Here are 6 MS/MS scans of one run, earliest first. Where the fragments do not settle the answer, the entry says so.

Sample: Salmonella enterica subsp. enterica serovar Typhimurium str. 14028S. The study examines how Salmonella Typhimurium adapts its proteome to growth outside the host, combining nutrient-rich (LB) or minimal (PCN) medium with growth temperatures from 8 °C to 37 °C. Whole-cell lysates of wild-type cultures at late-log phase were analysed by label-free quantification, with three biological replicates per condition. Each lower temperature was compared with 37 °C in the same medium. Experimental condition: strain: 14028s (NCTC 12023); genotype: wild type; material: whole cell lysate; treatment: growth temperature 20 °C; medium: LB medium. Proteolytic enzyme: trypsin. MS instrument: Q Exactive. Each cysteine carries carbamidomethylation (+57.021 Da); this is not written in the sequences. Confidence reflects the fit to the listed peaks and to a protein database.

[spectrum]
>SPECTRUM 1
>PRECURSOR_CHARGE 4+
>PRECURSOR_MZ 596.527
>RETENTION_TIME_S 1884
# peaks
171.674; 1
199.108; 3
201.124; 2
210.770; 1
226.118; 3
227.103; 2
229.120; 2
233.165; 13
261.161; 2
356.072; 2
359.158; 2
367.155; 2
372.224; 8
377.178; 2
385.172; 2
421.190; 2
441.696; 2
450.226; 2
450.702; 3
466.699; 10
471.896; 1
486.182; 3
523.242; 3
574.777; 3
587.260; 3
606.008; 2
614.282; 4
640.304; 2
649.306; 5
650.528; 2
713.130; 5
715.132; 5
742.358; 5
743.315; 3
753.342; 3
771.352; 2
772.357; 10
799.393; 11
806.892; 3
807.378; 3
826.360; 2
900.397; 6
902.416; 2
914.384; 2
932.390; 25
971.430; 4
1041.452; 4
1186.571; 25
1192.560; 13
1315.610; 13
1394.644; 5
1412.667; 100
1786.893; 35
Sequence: VEKDDPSEAPESGDKPDSQPQK [90%]
Interpreted peaks:
199.108 → int PE-28
201.124 → a2
226.118 → int QP
227.103 → int PE
229.120 → b2
359.158 → int KDD
372.224 → y3
377.178 → b7-18^2
385.172 → int PSEA
441.696 → b8-18^2
450.702 → b8^2
486.182 → int PESGD
587.260 → b5
614.282 → int PESGDK
649.306 → y12-18^2
742.358 → y14^2
753.342 → b7-18
771.352 → b7
799.393 → y7
900.397 → b8
971.430 → b9
1186.571 → y11
1315.610 → y12
1394.644 → y13-18
1412.667 → y13

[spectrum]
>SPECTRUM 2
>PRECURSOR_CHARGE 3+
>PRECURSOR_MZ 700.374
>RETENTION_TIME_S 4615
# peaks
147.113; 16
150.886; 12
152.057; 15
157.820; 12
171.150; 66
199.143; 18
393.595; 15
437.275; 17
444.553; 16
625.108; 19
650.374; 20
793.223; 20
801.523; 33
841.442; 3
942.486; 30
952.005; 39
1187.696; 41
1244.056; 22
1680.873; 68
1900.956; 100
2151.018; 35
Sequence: VVGYSQDYSN[+0.9840]AIVEAVKKK [75%]
Interpreted peaks:
147.113 → y1
171.150 → a2
199.143 → b2
801.523 → y7
1187.696 → y11
1680.873 → y15
1900.956 → y17

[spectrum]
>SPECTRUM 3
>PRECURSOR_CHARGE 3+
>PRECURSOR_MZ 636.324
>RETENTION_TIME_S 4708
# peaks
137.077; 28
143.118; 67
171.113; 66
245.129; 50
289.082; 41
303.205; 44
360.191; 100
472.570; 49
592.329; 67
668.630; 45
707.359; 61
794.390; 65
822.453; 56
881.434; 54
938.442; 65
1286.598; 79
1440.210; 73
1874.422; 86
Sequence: VALLSHSNFGSSN[+0.9840]SLSASK [90%]
Interpreted peaks:
143.118 → a2
171.113 → b2
592.329 → y6
707.359 → y7
794.390 → y8
822.453 → b8
881.434 → y9
938.442 → y10
1286.598 → y13

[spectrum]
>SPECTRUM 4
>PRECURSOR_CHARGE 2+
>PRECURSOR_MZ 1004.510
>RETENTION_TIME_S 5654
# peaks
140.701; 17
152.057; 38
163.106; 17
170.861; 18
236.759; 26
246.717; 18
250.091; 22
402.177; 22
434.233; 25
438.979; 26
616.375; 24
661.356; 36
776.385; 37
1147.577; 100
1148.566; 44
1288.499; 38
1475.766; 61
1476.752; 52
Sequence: FNSAITNLGNTVN[+0.9840]NLTSAR [85%]
Interpreted peaks:
402.177 → b4-18
434.233 → y4
661.356 → y6
776.385 → y7
1147.577 → y11
1475.766 → y14

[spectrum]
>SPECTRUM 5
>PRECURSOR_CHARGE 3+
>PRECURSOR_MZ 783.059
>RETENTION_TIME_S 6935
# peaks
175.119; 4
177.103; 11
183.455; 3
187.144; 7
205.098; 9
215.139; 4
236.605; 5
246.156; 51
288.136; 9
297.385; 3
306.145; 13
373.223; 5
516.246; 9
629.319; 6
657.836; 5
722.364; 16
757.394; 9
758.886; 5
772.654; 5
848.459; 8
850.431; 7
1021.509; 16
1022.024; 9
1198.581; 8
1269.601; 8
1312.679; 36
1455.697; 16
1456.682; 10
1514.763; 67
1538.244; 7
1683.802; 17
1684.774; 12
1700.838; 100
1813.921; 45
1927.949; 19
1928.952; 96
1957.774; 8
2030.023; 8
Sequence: GFTIDLWAMPVQRPYNPN[+0.9840]AR [90%]
Interpreted peaks:
175.119 → y1
177.103 → a2
187.144 → int TI-28
205.098 → b2
215.139 → int TI
246.156 → y2
288.136 → b3-18
306.145 → b3
516.246 → b5-18
722.364 → y12^2
1312.679 → y11
1514.763 → y13
1683.802 → y14-17
1700.838 → y14
1813.921 → y15
1928.952 → y16

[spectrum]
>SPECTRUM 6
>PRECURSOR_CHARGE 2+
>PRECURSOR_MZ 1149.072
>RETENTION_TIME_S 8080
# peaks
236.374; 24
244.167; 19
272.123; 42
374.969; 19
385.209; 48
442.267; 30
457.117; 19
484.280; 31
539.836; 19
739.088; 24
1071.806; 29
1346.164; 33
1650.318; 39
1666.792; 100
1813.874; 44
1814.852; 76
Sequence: N[+0.9840]GVLVFSGDYFLDEQGLPTPK [85%]
Interpreted peaks:
244.167 → y2
272.123 → b3
385.209 → b4
442.267 → y4
484.280 → b5
1666.792 → y15
1813.874 → y16